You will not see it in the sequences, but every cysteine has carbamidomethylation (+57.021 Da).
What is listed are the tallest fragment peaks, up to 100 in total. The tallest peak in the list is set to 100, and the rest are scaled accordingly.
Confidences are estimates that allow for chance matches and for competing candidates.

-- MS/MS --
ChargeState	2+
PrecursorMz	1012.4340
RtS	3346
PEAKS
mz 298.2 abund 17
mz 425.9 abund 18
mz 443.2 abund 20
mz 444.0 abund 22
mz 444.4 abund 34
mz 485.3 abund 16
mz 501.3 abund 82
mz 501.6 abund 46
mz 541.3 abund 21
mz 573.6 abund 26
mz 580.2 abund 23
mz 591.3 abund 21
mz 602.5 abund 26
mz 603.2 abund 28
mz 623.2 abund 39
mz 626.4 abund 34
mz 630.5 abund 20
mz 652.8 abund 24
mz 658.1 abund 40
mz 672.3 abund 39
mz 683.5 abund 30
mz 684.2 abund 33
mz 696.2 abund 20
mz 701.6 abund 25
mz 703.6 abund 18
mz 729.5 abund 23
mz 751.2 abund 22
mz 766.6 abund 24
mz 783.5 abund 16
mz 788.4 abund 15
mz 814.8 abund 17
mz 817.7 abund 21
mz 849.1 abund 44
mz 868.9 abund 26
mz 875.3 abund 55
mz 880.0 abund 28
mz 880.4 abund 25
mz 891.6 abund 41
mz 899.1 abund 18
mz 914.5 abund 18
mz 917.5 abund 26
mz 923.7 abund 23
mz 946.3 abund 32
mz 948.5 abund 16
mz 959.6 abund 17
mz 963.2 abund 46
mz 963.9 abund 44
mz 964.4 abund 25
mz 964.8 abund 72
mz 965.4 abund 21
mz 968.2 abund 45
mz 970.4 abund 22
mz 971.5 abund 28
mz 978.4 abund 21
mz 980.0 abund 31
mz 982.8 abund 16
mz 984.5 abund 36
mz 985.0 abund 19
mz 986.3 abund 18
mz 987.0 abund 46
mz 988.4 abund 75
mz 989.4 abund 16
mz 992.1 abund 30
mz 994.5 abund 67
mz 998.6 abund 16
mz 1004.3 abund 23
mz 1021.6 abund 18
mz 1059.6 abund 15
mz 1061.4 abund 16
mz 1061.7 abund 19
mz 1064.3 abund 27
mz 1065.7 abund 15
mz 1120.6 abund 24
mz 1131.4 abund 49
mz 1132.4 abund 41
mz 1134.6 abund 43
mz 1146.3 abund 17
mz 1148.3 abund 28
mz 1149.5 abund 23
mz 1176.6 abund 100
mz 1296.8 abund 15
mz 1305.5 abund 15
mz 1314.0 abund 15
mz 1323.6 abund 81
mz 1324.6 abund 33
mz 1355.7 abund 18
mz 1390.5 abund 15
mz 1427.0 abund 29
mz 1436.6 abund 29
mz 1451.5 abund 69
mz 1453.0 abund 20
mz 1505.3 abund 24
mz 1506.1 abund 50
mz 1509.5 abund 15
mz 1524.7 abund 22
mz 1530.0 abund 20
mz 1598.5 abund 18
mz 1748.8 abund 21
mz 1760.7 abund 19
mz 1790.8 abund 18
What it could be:
#1 EEDAQQFDGESDATPAVSK (prob. 99%)
Mods: none; Precursor error: -5.9 ppm; Matched intensity: 26%; Cleavages seen: 10 of 18; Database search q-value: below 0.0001; Residues the ladder does not order: E1-Q5, D12-A13, P15-V17, S18-K19
Marked peaks: 501.3 [y5]; 602.5 [y6]; 684.2 [b6-NH3]; 788.4 [y8]; 875.3 [y9]; 946.3 [b8-NH3]; 963.2 [b8]; 1004.3 [y10]; 1061.7 [y11]; 1131.4 [b10-H2O]; 1132.4 [b10-H2O 13C]; 1176.6 [y12]; 1305.5 [y13-H2O]; 1323.6 [y13]; 1324.6 [y13 13C]; 1451.5 [y14]; 1748.8 [y17-NH3]; 1790.8 [b17]

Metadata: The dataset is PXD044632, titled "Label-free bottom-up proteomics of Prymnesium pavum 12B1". The material is from Prymnesium parvum. Recorded for this sample: strain: 12B1; material: lyophilized cell pellet; extract: tryptic peptides (urea/SDS lysate). The proteins underwent trypsin digestion. Setup: Orbitrap Fusion, CID. Expect fragment mass errors of up to 0.5 m/z.